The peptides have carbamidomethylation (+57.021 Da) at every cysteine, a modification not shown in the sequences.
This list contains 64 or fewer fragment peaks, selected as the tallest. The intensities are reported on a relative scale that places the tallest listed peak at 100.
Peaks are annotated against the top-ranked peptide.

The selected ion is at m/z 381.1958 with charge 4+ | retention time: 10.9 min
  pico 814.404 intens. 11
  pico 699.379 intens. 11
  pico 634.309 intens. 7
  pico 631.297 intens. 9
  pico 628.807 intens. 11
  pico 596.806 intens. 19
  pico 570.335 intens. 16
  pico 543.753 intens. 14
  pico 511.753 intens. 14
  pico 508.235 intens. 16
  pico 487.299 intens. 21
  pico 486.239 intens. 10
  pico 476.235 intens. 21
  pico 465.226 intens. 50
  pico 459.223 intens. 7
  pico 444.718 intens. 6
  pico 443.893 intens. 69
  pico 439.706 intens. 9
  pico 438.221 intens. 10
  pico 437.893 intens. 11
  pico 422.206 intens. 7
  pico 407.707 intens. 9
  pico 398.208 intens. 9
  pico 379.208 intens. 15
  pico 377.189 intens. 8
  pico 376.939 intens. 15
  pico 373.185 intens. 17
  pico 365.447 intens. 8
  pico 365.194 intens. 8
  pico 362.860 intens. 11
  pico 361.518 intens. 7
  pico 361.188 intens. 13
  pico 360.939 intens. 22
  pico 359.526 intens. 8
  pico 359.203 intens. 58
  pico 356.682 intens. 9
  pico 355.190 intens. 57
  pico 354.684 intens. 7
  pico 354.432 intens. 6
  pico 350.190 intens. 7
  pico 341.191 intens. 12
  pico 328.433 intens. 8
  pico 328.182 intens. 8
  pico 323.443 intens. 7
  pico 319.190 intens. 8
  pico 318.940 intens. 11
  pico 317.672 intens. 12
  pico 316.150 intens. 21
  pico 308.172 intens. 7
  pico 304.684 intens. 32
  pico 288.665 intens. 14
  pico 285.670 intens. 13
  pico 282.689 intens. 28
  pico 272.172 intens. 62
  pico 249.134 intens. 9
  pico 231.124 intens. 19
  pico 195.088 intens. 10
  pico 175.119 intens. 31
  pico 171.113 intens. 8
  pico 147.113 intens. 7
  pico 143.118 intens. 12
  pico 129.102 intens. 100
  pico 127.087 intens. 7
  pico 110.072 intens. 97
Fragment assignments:
110.07	immonium H
272.17	y2
359.20	y3
465.23	y12 3+
175.12	y1
487.30	y4
476.24	y8-CH4SO 2+
596.81	y11-CH4SO 2+
373.19	y6-H2O 2+
570.34	y5-CH4SO
508.24	y8 2+
379.21	HGLA internal
376.94	prec-NH3 4+
543.75	y9 2+
511.75	y9-CH4SO 2+
285.67	y5-CH4SO 2+
317.67	y5 2+
341.19	y3-H2O
814.40	y7-CH4SO
628.81	y11 2+
699.38	y6-CH4SO
439.71	y7 2+
249.13	b2-NH3
407.71	y7-CH4SO 2+
377.19	prec-NH3 4+ 13C
365.45	prec-CH4SO 4+ 13C
365.19	prec-CH4SO 4+
308.17	HGL internal
444.72	b8 2+
Best candidate: KHGLAHDEM[Oxidation]KSPR
P(correct): 0.99
Modified residues: oxidation on M9
Molecular formula: C63H104N22O20S
Explained intensity: 51%
Species: Homo sapiens

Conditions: Organism of origin: Homo sapiens. Sample conditions: strain: HEK293T; material: cells. Peptides were produced with trypsin as the protease. Note that fragmentation was by HCD.